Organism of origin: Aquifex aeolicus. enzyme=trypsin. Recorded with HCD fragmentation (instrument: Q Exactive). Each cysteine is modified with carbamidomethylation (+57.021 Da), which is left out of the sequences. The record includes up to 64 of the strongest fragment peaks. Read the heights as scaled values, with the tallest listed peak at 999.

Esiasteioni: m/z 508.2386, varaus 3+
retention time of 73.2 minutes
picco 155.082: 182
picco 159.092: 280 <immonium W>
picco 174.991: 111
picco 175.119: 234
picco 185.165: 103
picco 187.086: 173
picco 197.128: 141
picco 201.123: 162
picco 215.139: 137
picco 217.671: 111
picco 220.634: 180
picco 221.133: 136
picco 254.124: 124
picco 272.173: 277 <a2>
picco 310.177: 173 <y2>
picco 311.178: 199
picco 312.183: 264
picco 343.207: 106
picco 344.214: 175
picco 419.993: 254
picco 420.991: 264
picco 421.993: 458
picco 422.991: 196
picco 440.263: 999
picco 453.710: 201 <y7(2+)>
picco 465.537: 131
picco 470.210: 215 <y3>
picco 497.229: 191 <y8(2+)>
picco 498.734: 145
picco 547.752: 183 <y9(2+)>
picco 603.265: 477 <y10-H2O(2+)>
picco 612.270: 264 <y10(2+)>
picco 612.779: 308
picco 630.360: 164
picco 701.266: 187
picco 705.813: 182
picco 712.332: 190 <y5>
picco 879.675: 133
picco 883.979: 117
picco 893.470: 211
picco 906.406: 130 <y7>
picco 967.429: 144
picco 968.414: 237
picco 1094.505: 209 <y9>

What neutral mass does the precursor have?
Using (m/z − 1.00728) × 3, the mass is 1521.694 Da.

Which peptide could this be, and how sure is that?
{"LWETSGHLECYK": "99%"}